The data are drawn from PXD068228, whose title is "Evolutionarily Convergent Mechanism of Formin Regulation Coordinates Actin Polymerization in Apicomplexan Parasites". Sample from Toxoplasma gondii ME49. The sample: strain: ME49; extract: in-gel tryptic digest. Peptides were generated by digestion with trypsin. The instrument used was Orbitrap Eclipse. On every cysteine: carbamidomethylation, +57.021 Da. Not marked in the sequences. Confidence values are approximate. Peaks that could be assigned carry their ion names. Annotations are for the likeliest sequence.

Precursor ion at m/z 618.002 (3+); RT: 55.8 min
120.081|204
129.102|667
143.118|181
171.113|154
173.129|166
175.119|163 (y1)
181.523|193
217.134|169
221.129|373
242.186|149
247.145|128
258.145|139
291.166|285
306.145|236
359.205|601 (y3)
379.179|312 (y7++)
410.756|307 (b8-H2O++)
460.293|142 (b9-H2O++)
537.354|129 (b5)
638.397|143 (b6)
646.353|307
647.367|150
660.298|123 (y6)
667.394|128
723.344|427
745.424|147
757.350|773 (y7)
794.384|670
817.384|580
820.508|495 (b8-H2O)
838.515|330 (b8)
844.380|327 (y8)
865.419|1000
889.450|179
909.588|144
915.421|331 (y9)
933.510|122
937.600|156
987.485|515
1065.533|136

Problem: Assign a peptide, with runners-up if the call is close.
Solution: LRPAVTLSVASPADDPSR
Match probability: 99%
Probable second peptide in the scan: GLSIAAYANAER, 2+, precursor 618.32. Ions: b2 171.11 | b3 258.15 | y6 723.34 | y7 794.38 | y8 865.42 | y10 1065.53